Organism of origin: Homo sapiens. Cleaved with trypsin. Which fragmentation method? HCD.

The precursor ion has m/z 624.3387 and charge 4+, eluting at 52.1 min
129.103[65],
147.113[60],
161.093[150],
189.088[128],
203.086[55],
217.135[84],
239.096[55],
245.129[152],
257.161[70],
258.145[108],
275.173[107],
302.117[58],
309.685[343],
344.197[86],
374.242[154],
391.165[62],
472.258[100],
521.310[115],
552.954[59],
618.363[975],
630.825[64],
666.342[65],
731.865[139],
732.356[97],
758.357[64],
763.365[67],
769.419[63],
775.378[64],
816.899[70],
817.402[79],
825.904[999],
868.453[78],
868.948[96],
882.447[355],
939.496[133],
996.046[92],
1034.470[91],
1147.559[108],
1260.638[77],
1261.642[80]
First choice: TSMALLFEHRYSVDLLPFVQK (firm)
Protein: Lactosylceramide alpha-2,3-sialyltransferase (ST3GAL5, Q9UNP4); Location: 127-147; Measured neutral mass: 2493.326 Da; Order taken from the database: T1-S2, M3-A4, F7-D14
Peak identities:
| m/z | ion |
|---|---|
| 129.103 | y1-H2O |
| 147.113 | y1 |
| 161.093 | a2 |
| 189.088 | b2 |
| 203.086 | internal MA |
| 217.135 | internal PF-CO |
| 245.129 | internal PF |
| 257.161 | y2-H2O |
| 258.145 | y2-NH3 |
| 275.173 | y2 |
| 302.117 | b3-H2O |
| 309.685 | y5(2+) |
| 344.197 | internal PFV |
| 374.242 | y3 |
| 391.165 | b4 |
| 472.258 | internal PFVQ |
| 521.310 | y4 |
| 618.363 | y5 |
| 769.419 | y19(3+) |
| 816.899 | b14-H2O(2+) |
| 817.402 | b14-H2O(2+) isotope |
| 825.904 | b14(2+) |
| 882.447 | b15(2+) |
| 939.496 | y15(2+) |
| 996.046 | y16(2+) |